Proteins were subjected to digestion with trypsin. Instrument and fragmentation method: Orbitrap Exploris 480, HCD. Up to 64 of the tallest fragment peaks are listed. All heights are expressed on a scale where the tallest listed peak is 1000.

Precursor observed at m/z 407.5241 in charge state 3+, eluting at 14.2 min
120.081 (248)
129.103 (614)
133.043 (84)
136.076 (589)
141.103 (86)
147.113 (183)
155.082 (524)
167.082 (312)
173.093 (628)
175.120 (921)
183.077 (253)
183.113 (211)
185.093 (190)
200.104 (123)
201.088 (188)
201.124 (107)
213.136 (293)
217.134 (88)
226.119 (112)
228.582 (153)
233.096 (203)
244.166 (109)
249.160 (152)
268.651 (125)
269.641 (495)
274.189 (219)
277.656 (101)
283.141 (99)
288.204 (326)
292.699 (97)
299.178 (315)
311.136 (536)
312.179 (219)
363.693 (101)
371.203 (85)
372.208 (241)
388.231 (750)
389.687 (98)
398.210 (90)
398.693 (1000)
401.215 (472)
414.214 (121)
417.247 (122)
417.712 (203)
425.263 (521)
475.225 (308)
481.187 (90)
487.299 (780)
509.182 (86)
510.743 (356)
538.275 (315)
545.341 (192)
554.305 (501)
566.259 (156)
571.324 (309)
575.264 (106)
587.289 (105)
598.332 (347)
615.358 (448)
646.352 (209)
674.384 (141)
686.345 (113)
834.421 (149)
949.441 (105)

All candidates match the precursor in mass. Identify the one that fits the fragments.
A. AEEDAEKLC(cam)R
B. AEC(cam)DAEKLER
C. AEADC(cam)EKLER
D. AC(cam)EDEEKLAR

Candidate C.

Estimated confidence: 0.99
Peak labels:
133.04,immonium C(cam)
173.09,a2+
175.12,y1+
183.08,b2-H2O+
201.09,b2+
417.25,y3+
417.71,y6++
475.23,y7++
510.74,y8++
545.34,y4+
566.26,y9-H2O++
575.26,y9++
674.38,y5+
834.42,y6+
949.44,y7+